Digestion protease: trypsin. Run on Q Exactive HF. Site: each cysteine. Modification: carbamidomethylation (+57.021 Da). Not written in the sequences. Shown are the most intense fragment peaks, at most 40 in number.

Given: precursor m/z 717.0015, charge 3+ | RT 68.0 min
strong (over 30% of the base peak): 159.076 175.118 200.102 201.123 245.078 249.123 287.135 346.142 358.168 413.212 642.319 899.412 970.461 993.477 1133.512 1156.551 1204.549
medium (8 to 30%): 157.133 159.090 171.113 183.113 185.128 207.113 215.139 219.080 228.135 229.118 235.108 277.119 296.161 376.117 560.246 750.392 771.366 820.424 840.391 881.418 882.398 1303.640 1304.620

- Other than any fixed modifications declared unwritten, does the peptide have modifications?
  None to report.

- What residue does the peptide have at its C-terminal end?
  The residue is lysine (K).

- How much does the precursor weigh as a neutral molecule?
  Applying (m/z − 1.00728) × 3 yields 2147.983 Da.

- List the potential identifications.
  * SAQAIEDMVAYAQETQHEK - 99%

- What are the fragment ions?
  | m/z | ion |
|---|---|
| 413.212 | y3 |
| 207.113 | y3++ |
| 642.319 | y5 |
| 771.366 | y6 |
| 899.412 | y7 |
| 970.461 | y8 |
| 1133.512 | y9 |
| 1204.549 | y10 |
| 1303.640 | y11 |
| 159.076 | b2 |
| 287.135 | b3 |
| 358.168 | b4 |
| 881.418 | y7-H2O |
| 882.398 | y7-NH3 |
| 157.133 | int AI-CO |
| 171.113 | int VA |
| 185.128 | int AI |
| 200.102 | int AQ |
| 235.108 | int AY |
| 245.078 | int ED |
| 346.142 | int DMV |
| 376.117 | int EDM |

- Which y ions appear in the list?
  y3, y5, y6, y7, y8, y9, y10 and y11.

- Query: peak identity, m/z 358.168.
  The ion observed at m/z 358.168 is b4. It represents the first 4 residues (SAQA), charge 1+.